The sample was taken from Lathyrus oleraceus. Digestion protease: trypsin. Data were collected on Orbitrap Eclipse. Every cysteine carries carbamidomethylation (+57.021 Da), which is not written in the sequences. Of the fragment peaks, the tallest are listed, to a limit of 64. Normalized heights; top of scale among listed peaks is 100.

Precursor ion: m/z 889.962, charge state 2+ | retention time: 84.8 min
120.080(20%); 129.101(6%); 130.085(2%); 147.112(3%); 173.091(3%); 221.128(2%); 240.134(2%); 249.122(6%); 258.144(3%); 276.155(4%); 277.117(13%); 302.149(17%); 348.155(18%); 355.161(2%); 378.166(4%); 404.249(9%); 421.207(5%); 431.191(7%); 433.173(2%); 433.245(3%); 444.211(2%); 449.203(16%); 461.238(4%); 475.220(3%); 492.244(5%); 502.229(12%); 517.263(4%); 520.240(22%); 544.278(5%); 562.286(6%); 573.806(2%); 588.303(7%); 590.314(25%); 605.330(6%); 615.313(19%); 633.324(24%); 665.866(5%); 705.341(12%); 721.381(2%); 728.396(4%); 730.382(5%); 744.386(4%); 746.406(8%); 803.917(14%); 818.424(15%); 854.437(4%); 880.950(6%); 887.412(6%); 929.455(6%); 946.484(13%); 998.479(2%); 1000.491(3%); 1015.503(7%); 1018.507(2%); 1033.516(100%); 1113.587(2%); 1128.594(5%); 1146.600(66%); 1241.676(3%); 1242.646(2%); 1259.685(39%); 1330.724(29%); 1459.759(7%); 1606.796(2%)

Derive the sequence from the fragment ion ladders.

The precursor m/z of 889.962 at charge 2+ translates to a neutral mass of 1777.909 Da.

The y series is read from the C-terminus and starts from water plus a proton (19.018):
y1 147.112: +128.094 = K
y2 276.155: +129.043 = E
y3 404.249: +128.094 = K
y(n) 590.314: +186.065 = a gap that fits W, or A + D, or E + G (order open)
y(n) 705.341: +115.027 = D
y(n) 818.424: +113.083 = L/I
y(n) 946.484: +128.060 = Q
y(n) 1033.516: +87.032 = S
y(n) 1146.600: +113.084 = L/I
y(n) 1259.685: +113.085 = L/I
y(n) 1330.724: +71.039 = A
y(n) 1459.759: +129.035 = E
From the final y ion to the full peptide (MH+): 319.16 = a gap that fits R + Y (order open)

b ions in order from the N-terminus, measured from a proton (1.007):
b2 173.091: +172.084 = a gap that fits A + T (order open)
b4 449.203: +276.112 = a gap that fits E + F (order open)
b5 520.240: +71.037 = A
b6 633.324: +113.084 = L/I
b7 746.406: +113.082 = L/I

Joining the ladders at b 173.091 and y 1459.759: 147.07 = F

Sequence with mass gaps: (172.084 Da)FEALLSQLD(186.065 Da)KEK. L = Leu or Ile.

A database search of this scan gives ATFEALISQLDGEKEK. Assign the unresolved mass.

The gap of 172.084 is AT, calculated 172.085.
The gap of 186.065 is GE, calculated 186.064.
Its calculated mass is 1777.910 Da, and the precursor gives 1777.909.

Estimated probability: 0.99
Assigned peaks:
147.112 → y(1)+
276.155 → y(2)+
404.249 → y(3)+
590.314 → y(5)+
705.341 → y(6)+
818.424 → y(7)+
946.484 → y(8)+
1033.516 → y(9)+
517.263 → y(9)++
1146.600 → y(10)+
573.806 → y(10)++
1259.685 → y(11)+
1330.724 → y(12)+
665.866 → y(12)++
1459.759 → y(13)+
730.382 → y(13)++
803.917 → y(14)++
854.437 → y(15)++
173.091 → b(2)+
449.203 → b(4)+
520.240 → b(5)+
633.324 → b(6)+
746.406 → b(7)+
129.101 → y(1)-H2O+
130.085 → y(1)-NH3+
258.144 → y(2)-H2O+
929.455 → y(8)-NH3+
1015.503 → y(9)-H2O+
1128.594 → y(10)-H2O+
1241.676 → y(11)-H2O+
1242.646 → y(11)-NH3+
721.381 → y(13)-H2O++
302.149 → b(3)-H2O+
431.191 → b(4)-H2O+
502.229 → b(5)-H2O+
615.313 → b(6)-H2O+
728.396 → b(7)-H2O+
421.207 → a(4)+
492.244 → a(5)+
605.330 → a(6)+
880.950 → prec-H2O++
221.128 → internal TF-CO
249.122 → internal TF
277.117 → internal FE
348.155 → internal FEA
378.166 → internal TFE
444.211 → internal SQLD
461.238 → internal FEAL
120.080 → Imm-F